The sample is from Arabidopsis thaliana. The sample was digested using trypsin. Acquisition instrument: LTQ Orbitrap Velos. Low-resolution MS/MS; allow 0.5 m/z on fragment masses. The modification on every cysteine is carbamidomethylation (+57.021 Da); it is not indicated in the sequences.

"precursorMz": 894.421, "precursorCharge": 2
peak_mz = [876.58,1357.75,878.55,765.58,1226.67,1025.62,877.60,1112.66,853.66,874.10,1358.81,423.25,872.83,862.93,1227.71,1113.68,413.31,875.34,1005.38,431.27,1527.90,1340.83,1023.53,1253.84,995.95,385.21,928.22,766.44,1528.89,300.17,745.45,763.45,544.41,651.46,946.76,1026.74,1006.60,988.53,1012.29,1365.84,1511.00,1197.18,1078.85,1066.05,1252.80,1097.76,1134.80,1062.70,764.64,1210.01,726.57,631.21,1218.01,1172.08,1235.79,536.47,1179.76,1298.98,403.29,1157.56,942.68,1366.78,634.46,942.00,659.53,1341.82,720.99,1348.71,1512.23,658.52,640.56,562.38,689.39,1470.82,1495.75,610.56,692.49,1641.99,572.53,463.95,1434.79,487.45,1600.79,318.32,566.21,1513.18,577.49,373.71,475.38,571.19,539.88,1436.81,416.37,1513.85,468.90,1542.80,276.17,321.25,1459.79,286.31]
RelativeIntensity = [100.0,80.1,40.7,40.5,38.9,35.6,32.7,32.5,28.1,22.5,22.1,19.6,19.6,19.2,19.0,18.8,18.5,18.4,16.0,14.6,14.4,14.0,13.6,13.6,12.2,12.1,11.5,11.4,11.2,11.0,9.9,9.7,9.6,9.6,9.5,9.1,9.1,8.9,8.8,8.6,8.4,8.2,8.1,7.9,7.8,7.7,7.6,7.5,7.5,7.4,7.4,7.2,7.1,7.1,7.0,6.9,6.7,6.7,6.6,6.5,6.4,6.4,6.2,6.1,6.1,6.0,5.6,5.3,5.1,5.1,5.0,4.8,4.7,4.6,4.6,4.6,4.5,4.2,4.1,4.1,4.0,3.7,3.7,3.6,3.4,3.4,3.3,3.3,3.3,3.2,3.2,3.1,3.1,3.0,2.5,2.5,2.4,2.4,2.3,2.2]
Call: [Acetyl]-AM[Oxidation]GIMNSFINDIFEK, 0.75
Marked peaks: 276.17 = y2; 423.25 = y3; 536.47 = y4; 651.46 = y5; 765.58 = y6; 878.55 = y7; 1025.62 = y8; 1112.66 = y9; 1226.67 = y10; 1357.75 = y11; 1470.82 = y12; 1527.90 = y13; 318.32 = b3; 431.27 = b4; 562.38 = b5; 763.45 = b7; 1023.53 = b9; 1365.84 = b12; 634.46 = y5-NH3; 300.17 = b3-H2O; 413.31 = b4-H2O; 544.41 = b5-H2O; 745.45 = b7-H2O; 1348.71 = b12-NH3; 1495.75 = b13-NH3; 403.29 = a4; 766.44 = y6 isotope; 1026.74 = y8 isotope; 1113.68 = y9 isotope; 1227.71 = y10 isotope; 1358.81 = y11 isotope; 1366.78 = b12 isotope; 1528.89 = y13 isotope